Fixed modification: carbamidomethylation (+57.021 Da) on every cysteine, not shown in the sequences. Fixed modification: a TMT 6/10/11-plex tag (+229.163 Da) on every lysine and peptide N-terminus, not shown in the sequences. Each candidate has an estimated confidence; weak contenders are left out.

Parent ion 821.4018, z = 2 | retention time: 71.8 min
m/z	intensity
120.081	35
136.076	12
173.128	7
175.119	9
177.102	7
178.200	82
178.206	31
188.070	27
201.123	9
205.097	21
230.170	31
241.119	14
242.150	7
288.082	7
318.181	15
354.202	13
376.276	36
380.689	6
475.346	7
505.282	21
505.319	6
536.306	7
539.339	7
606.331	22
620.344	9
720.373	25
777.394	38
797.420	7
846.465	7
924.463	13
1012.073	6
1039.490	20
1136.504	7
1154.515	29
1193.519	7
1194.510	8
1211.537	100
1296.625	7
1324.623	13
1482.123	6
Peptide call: SSTTNGFDDGIIW
Assignment confidence: 99%
Formula: C70[13C]4H109N16[15N]O25
Precursor error: +0.3 ppm
Intensity explained: 57%
Protein match: Fibrinogen gamma chain (Fgg, Q8VCM7)
Peptide ends: one end was not made by the enzyme
Ions assigned:
y_1 205.097
y_2 318.181
b_3 505.282
b_4 606.331
b_5 720.373
b_6 777.394
b_7 924.463
b_8 1039.490
b_9 1154.515
b_10 1211.537
b_11 1324.623
b_9-18 1136.504
b_10-18 1193.519
b_10-17 1194.510
a_11 1296.625
int(DDG) 288.082
imm. F 120.081
tag ion 230.170

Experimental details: The analysed material came from Mus musculus. Digest: trypsin. The fragmentation method was HCD, and the measurements were made on Orbitrap Fusion Lumos.